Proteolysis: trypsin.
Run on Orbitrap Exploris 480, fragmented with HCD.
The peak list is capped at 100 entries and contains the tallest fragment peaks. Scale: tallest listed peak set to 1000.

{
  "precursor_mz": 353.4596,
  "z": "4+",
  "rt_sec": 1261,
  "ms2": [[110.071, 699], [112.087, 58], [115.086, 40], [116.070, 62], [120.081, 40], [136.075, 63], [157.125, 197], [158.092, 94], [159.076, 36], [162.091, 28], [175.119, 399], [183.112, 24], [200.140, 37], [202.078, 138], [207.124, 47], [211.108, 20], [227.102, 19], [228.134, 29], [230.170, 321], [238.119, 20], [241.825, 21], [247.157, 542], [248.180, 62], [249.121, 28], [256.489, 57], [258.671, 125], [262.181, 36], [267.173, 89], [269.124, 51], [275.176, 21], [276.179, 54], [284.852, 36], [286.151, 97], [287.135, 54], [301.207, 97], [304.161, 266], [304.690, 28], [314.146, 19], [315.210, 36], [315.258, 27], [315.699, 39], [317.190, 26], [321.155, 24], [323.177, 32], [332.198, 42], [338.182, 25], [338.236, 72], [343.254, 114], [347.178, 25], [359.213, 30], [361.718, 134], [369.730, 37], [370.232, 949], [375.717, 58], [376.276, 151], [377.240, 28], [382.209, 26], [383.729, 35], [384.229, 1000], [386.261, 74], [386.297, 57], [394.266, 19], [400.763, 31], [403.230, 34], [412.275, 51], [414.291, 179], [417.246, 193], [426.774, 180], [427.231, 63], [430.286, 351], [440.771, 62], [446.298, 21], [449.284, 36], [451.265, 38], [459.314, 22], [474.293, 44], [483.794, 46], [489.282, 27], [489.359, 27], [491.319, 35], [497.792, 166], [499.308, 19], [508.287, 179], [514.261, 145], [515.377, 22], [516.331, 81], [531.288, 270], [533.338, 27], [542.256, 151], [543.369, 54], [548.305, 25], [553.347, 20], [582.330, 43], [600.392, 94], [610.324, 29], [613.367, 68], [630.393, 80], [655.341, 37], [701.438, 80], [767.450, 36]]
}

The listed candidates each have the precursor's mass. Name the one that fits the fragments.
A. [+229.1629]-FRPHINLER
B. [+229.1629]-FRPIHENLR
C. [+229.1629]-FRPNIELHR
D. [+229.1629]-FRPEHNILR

A; [+229.1629]-FRPHINLER. Totals of matched b and y ions: 15 for A, 8 for B, 6 for C and 6 for D.

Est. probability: 99%
Matched peaks: imm. H (110.071); imm. R-NH3 (112.087); imm. F (120.081); y1-NH3 (158.092); y1 (175.119); cleaved tag (230.170); b4+++ (256.489); b2++ (267.173); y2-H2O (286.151); y2-NH3 (287.135); y2 (304.161); b3++ (315.699); b6+++ (332.198); b4-NH3++ (375.717); b1 (377.240); b4++ (384.229); y3 (417.246); b5++ (440.771); b6-NH3++ (489.282); b6++ (497.792); y4-NH3 (514.261); y4 (531.288); b2 (533.338); b3-NH3 (613.367); b3 (630.393); b4 (767.450)